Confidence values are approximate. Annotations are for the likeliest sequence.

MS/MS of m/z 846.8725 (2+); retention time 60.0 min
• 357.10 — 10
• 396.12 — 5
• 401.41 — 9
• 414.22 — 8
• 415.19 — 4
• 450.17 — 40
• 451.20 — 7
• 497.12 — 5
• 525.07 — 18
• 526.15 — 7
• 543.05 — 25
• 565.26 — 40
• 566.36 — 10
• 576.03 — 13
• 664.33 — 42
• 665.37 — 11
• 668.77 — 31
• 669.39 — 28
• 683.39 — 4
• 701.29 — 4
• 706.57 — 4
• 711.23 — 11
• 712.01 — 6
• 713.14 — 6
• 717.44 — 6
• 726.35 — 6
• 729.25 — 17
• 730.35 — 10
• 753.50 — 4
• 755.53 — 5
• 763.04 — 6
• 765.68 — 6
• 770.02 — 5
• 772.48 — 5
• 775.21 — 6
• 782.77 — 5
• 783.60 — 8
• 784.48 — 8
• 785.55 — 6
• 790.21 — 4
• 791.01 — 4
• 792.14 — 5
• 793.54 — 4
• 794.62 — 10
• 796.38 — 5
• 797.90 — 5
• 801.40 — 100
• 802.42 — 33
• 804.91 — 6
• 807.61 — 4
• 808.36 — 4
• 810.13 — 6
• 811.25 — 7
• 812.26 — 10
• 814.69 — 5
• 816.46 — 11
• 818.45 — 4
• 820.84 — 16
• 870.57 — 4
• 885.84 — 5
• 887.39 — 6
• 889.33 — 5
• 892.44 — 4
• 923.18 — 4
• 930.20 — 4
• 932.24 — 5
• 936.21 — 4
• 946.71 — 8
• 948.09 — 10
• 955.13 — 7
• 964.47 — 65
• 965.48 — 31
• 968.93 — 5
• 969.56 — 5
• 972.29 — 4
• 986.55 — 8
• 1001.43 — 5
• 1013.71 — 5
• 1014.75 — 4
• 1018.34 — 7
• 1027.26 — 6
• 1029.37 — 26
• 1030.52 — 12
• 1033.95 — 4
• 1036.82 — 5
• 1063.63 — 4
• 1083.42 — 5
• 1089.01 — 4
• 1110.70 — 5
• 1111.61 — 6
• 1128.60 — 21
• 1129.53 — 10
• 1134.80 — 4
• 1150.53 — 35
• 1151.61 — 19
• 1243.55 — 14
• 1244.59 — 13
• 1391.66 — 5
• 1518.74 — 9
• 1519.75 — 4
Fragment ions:
| m/z | ion |
|---|---|
| 450.17 | y3 +FQR |
| 565.26 | y4 +D |
| 664.33 | y5 +V |
| 801.40 | y6 +H |
| 401.41 | y6^2 |
| 964.47 | y7 +Y |
| 1150.53 | y8 +W |
| 576.03 | y8^2 |
| 668.77 | y10^2 +GE |
| 726.35 | y11^2 +D |
| 357.10 | b3 +[+27.9949]-VND |
| 414.22 | b4 +G |
| 543.05 | b5 +E |
| 729.25 | b6 +W |
| 892.44 | b7 +Y |
| 1029.37 | b8 +H |
| 1128.60 | b9 +V |
| 1243.55 | b10 +D |
| 1518.74 | b12 +FQ |
| 396.12 | b4-H2O |
| 525.07 | b5-H2O |
| 711.23 | b6-H2O |
| 701.29 | a6 |
| 1001.43 | a8 |
| 451.20 | y3 iso1 |
| 566.36 | y4 iso1 |
| 665.37 | y5 iso1 |
| 730.35 | b6 iso1 |
| 802.42 | y6 iso1 |
| 965.48 | y7 iso1 |
| 1030.52 | b8 iso1 |
| 1129.53 | b9 iso1 |
| 1151.61 | y8 iso1 |
| 1244.59 | b10 iso1 |
| 1519.75 | b12 iso1 |
Suggested sequence: [+27.9949]-VNDGEWYHVDFQR (prob. 0.85); or anything else (prob. 0.15)
Formula: C76H101N21O24; Theoretical neutral mass: 1691.7328 Da; Precursor mass error: -1.4 ppm; Bonds covered: 10 of 12; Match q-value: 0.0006; Measured neutral mass: 1691.730 Da

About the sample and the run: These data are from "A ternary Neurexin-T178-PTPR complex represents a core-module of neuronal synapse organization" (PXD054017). Species in the dataset: Mus musculus and Rattus norvegicus. Sample conditions: material: brain membrane fraction; treatment: affinity purification with anti-RTN4R; method: Orbitrap Elite, CID top10. The peptides come from proteins digested with trypsin. Fragment masses are of low resolution, good to about 0.5 m/z.